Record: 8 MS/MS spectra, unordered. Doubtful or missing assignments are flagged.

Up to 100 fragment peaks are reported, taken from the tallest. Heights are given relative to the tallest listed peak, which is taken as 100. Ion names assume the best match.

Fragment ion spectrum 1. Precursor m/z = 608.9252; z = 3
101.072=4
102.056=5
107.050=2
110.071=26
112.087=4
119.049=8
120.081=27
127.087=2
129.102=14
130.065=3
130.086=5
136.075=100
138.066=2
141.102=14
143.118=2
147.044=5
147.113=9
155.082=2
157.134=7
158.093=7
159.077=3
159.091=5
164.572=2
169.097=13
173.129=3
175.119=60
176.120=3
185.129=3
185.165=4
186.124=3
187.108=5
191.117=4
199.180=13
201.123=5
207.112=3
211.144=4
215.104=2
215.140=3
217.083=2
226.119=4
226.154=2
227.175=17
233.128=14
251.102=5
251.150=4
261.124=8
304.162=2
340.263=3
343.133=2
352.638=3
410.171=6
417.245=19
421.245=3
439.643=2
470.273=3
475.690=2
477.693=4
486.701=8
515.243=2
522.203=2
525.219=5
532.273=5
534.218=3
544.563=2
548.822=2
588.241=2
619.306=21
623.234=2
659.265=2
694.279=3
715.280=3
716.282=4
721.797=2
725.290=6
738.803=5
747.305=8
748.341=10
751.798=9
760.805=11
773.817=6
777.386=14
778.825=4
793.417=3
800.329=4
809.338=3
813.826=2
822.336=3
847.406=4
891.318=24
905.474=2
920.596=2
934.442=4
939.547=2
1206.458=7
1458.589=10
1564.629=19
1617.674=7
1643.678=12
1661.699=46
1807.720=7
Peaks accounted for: E immonium = 102.056, R-NH3 immonium = 112.087, F immonium = 120.081, Y immonium = 136.075, int(PA-CO) = 141.102, y1-NH3+ = 158.093, int(GT) = 159.077, int(PA) = 169.097, y1+ = 175.119, y1+ iso1 = 176.120, int(SV) = 187.108, int(ES) = 217.083, int(PAG) = 226.119, a2+ = 233.128, b2+ = 261.124, y2+ = 304.162, y3+ = 417.245, y4-NH3+ = 515.243, y4+ = 532.273, y5+ = 619.306, y11-H2O++ = 659.265, y13-NH3++ = 738.803, y13++ = 747.305, y6+ = 748.341, y14-H2O++ = 773.817, y15-H2O++ = 822.336, y7+ = 847.406, b8+ = 891.318, y8+ = 934.442, b11+ = 1206.458, y14+ = 1564.629, y15-H2O+ = 1643.678, y15+ = 1661.699
Best hit: YPAGTTFDSVESDLER plus a calcium ion in place of two protons (+37.947 Da), site not determined (90%)

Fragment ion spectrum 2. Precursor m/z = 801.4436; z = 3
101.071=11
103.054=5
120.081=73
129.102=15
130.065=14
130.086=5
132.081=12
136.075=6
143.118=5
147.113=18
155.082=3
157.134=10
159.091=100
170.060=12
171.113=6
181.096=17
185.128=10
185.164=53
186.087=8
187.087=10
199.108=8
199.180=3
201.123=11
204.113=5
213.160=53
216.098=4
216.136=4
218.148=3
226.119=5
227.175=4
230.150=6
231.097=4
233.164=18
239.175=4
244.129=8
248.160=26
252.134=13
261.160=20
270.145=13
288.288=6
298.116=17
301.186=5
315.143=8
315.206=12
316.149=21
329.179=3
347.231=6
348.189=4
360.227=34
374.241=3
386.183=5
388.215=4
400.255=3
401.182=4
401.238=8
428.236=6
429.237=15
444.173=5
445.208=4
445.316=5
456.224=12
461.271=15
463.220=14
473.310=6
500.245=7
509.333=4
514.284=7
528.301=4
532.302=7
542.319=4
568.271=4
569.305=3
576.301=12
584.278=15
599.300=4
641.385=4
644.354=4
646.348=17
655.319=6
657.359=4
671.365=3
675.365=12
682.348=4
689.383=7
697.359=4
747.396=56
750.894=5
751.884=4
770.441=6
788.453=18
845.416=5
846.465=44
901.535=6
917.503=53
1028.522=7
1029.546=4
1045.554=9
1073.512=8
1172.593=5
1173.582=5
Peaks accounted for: Q immonium = 101.071, F immonium = 120.081, y1-H2O+ = 129.102, y1-NH3+ = 130.086, int(AV-CO) = 143.118, y1+ = 147.113, W immonium = 159.091, int(AV) = 171.113, int(PT-H2O) = 181.096, a2+ = 185.164, int(NA) = 186.087, int(PT) = 199.108, int(IL-CO) = 199.180, int(LS) = 201.123, b2+ = 213.160, int(TN) = 216.098, int(IL) = 227.175, y2-H2O+ = 230.150, int(LF-CO) = 233.164, y2+ = 248.160, int(PTA-H2O) = 252.134, int(LF) = 261.160, int(PTA) = 270.145, int(WQ) = 315.143, int(LSD) = 316.149, y3+ = 347.231, int(FLS) = 348.189, b3+ = 360.227, int(LFL) = 374.241, int(AWQ) = 386.183, a4+ = 445.316, int(PTAW) = 456.224, y4+ = 461.271, int(FLSD) = 463.220, b4+ = 473.310, y10-H2O++ = 514.284, y5+ = 532.302, int(PTAWQ) = 584.278, y6+ = 646.348, int(PTAWQA) = 655.319, b6-H2O+ = 657.359, b6+ = 675.365, y7+ = 747.396, y14++ = 750.894, b7-H2O+ = 770.441, b7+ = 788.453, y8+ = 846.465, b8+ = 901.535, y9+ = 917.503, y10+ = 1045.554
Best hit: VLFLSDILPTAWQAVTNANVTK with an M+1 precursor (99%)
Modified residues: none
Explained intensity: 74%

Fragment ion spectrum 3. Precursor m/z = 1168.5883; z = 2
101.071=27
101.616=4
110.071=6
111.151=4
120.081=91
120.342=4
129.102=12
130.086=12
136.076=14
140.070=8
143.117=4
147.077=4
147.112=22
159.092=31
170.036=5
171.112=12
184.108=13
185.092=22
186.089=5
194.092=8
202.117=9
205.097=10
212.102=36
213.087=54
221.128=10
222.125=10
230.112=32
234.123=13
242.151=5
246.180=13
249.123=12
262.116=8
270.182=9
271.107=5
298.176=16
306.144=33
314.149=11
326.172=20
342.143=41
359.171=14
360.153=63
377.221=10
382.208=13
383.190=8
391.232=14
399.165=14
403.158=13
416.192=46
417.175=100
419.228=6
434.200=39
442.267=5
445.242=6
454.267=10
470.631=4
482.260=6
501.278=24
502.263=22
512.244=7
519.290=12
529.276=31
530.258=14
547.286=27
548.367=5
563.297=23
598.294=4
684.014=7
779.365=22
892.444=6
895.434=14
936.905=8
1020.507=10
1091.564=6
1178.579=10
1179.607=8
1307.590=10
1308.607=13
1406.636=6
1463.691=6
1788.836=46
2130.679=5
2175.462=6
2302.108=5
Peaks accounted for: a1+ = 101.071, F immonium = 120.081, y1-H2O+ = 129.102, y1-NH3+ = 130.086, int(GL-CO) = 143.117, y1+ = 147.112, W immonium = 159.092, int(GL) = 171.112, a2+ = 202.117, int(FG) = 205.097, b2-H2O+ = 212.102, b2-NH3+ = 213.087, int(TF-CO) = 221.128, b2+ = 230.112, y2+ = 246.180, int(TF) = 249.123, int(LGV) = 270.182, int(TFG) = 306.144, b3-H2O+ = 359.171, b3-NH3+ = 360.153, y3+ = 377.221, int(GLPD) = 383.190, int(SEW) = 403.158, b4-H2O+ = 416.192, b4-NH3+ = 417.175, int(TFGL) = 419.228, b4+ = 434.200, int(PDLGV) = 482.260, a5+ = 519.290, b5-H2O+ = 529.276, b5-NH3+ = 530.258, b5+ = 547.286, y4+ = 563.297, y6+ = 779.365, y7+ = 892.444, y8+ = 1020.507, y9+ = 1091.564, y10+ = 1178.579, y13+ = 1463.691, y16+ = 1788.836
Best hit: QTFGLPDLGVESAQISEWMVK with an M+1 precursor (99%)
Modified residues: none
Explained intensity: 68%

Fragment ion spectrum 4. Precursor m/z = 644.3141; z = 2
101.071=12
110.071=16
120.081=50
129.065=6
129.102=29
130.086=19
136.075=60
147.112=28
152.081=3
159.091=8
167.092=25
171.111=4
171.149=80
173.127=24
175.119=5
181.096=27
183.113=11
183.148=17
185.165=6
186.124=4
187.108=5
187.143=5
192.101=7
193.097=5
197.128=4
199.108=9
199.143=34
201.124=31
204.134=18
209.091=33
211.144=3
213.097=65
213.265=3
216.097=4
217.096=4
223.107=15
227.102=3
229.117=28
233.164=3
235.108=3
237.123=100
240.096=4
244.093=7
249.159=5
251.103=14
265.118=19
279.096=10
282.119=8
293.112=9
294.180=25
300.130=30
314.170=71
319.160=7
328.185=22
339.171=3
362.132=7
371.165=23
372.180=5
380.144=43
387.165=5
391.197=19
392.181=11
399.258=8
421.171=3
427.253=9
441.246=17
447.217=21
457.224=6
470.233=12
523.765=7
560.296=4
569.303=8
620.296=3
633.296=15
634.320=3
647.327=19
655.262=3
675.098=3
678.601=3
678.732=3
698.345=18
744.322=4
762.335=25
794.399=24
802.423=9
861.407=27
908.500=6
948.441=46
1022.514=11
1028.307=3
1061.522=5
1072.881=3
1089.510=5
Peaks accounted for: F immonium = 120.081, y1-H2O+ = 129.102, y1-NH3+ = 130.086, Y immonium = 136.075, y1+ = 147.112, y2-H2O+ = 186.124, y2-NH3+ = 187.108, y2+ = 204.134, a2+ = 237.123, int(GAD) = 244.093, b2+ = 265.118, y3+ = 319.160, b3-H2O+ = 362.132, b3+ = 380.144, int(YDL) = 392.181, y5+ = 447.217, y6+ = 560.296, y7+ = 647.327, y8+ = 794.399, y10+ = 1022.514
Best hit: TYDLFSLGADGK with an M+1 precursor (90%)
Modified residues: none
Explained intensity: 32%

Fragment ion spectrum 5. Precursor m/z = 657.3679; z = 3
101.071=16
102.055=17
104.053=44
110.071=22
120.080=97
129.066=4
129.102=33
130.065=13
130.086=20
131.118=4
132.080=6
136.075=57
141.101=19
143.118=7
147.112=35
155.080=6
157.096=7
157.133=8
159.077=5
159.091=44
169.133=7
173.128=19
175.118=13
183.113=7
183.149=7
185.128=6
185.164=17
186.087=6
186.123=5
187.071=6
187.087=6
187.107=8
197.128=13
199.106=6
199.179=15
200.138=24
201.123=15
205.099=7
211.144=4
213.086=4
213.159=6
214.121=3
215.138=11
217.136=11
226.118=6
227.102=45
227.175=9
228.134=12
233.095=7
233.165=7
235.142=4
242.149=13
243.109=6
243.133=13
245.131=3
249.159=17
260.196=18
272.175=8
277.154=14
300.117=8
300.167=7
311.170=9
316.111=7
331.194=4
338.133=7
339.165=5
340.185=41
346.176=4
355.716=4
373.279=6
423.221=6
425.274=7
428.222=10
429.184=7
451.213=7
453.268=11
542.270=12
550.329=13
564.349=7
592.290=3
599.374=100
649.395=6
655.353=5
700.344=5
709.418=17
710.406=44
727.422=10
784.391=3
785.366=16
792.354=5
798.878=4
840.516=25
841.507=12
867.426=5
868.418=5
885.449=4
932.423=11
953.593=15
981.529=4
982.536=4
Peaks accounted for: Q immonium = 101.071, E immonium = 102.055, M immonium = 104.053, y1-H2O+ = 129.102, y1-NH3+ = 130.086, y1+ = 147.112, W immonium = 159.091, y2+ = 260.196, a2+ = 272.175, b2+ = 300.167, int(PEI) = 340.185, int(TML) = 346.176, y3+ = 373.279, b3+ = 428.222, int(WQN) = 429.184, int(PEII) = 453.268, b4+ = 542.270, y5+ = 599.374, b5+ = 655.353, y6-H2O+ = 709.418, y6-NH3+ = 710.406, y6+ = 727.422, b6+ = 784.391, y7+ = 840.516, b7-H2O+ = 867.426, b7-NH3+ = 868.418, b7+ = 885.449, y8+ = 953.593
Best hit: LWQNLETMLIQPEIIK with an M+1 precursor (99%)
Modified residues: none
Explained intensity: 42%

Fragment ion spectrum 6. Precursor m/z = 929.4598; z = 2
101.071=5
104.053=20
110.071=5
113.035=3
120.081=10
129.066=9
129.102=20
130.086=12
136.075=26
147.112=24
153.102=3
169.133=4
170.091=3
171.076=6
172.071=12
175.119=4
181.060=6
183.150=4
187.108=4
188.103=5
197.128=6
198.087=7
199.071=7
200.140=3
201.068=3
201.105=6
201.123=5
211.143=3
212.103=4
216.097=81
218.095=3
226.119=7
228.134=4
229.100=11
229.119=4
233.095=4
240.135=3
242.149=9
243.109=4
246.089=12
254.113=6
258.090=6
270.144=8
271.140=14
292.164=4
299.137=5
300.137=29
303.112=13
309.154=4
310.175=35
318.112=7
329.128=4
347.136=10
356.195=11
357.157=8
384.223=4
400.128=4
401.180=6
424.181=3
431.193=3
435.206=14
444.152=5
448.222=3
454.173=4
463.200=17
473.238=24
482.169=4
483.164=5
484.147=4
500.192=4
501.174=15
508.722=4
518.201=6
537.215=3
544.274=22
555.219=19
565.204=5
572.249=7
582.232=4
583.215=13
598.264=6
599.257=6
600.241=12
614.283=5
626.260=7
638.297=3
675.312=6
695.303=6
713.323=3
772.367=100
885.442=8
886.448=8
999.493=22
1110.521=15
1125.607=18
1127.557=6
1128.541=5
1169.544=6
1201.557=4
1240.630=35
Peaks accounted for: Q immonium = 101.071, M immonium = 104.053, y1-H2O+ = 129.102, y1-NH3+ = 130.086, Y immonium = 136.075, y1+ = 147.112, int(NG) = 172.071, int(LP-CO) = 183.150, a2+ = 188.103, b2-H2O+ = 198.087, b2-NH3+ = 199.071, int(NL-CO) = 200.140, int(PM-CO) = 201.105, int(LP) = 211.143, b2+ = 216.097, int(NM-CO) = 218.095, int(NL) = 228.134, int(PM) = 229.100, int(LQ) = 242.149, int(QN) = 243.109, int(NM) = 246.089, int(NGV) = 271.140, y2-H2O+ = 292.164, int(PMA) = 300.137, int(MNG) = 303.112, y2+ = 310.175, b3-H2O+ = 329.128, b3+ = 347.136, int(NGVL) = 384.223, b4-NH3+ = 444.152, int(PMAY) = 463.200, y3+ = 473.238, b5-H2O+ = 500.192, b5-NH3+ = 501.174, b5+ = 518.201, y4+ = 544.274, b6-H2O+ = 599.257, b6-NH3+ = 600.241, int(PMAYY) = 626.260, y5+ = 675.312, b7-NH3+ = 713.323, y6+ = 772.367, y7+ = 885.442, y7+ iso1 = 886.448, y8+ = 999.493, y9-NH3+ = 1110.521, y9+ = 1127.557, y10+ = 1240.630
Best hit: TNMNGVLQNLPMAYYK with an M+1 precursor (99%)
Modified residues: none
Explained intensity: 69%

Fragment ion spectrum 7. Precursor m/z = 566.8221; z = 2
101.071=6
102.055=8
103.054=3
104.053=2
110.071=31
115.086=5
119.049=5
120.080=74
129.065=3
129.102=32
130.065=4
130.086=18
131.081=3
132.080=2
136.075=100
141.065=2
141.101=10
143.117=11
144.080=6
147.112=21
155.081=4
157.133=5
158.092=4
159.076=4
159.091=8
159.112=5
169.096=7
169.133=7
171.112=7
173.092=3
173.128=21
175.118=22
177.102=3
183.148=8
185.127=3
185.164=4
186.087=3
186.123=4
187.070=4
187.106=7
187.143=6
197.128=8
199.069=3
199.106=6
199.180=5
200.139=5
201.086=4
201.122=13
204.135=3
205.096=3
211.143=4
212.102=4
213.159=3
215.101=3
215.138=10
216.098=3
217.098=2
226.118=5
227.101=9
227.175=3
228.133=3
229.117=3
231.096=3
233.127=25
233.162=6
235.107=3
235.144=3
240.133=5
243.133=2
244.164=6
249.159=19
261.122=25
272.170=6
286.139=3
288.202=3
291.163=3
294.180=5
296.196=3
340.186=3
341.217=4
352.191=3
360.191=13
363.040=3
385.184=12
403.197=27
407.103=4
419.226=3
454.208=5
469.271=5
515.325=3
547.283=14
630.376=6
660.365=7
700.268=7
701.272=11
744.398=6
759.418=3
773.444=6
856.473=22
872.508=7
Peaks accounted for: Q immonium = 101.071, y1-H2O+ = 129.102, y1-NH3+ = 130.086, Y immonium = 136.075, y1+ = 147.112, int(GAG) = 186.087, a2+ = 233.127, b2+ = 261.122, b3+ = 360.191, y4+ = 419.226, y6+ = 547.283, y7+ = 660.365, y8+ = 773.444, y9+ = 872.508
Best hit: PYVLIGAGQSK (99%)
Modified residues: none
Explained intensity: 32%

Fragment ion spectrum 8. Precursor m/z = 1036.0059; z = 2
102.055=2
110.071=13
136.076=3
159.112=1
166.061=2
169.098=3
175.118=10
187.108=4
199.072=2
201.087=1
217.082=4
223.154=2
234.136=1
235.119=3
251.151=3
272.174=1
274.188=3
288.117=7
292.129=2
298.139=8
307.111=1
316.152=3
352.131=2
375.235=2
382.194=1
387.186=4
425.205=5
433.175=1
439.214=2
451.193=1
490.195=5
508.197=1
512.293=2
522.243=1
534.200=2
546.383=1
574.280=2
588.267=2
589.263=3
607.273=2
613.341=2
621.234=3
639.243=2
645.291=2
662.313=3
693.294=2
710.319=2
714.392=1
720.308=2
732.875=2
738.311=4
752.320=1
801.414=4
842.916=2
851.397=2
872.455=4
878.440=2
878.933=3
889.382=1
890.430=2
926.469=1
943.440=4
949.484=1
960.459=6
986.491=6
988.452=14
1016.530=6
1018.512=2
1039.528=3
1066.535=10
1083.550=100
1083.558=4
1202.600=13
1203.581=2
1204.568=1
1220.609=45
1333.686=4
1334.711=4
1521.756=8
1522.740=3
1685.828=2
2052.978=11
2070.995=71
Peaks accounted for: E immonium = 102.055, H immonium = 110.071, Y immonium = 136.076, a2+ = 159.112, b2-H2O+ = 169.098, y1+ = 175.118, b2+ = 187.108, y2+ = 274.188, int(SEA) = 288.117, int(AYG) = 292.129, b3-H2O+ = 298.139, b3+ = 316.152, int(YGM) = 352.131, y3+ = 375.235, b4+ = 387.186, int(GMIH) = 439.214, y4+ = 512.293, b6-H2O+ = 589.263, b6+ = 607.273, y5+ = 613.341, a7+ = 710.319, y6+ = 714.392, b7-H2O+ = 720.308, y13++ = 732.875, b7+ = 738.311, y7+ = 801.414, y15++ = 842.916, b8+ = 851.397, y8+ = 872.455, y16++ = 878.440, a9+ = 960.459, y9+ = 986.491, b9+ = 988.452, y10-NH3+ = 1066.535, y10+ = 1083.558, y11-H2O+ = 1202.600, y11-NH3+ = 1203.581, y11+ = 1220.609, y12+ = 1333.686, y14+ = 1521.756, p+ = 2070.995
Best hit: VSEAYGMIHPNASTTHTVR (75%)

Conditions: Proteolysis: trypsin. Mass spectrometer used: Q Exactive. Fragment m/z values are singly charged equivalents where a charge could be assigned, and as recorded otherwise.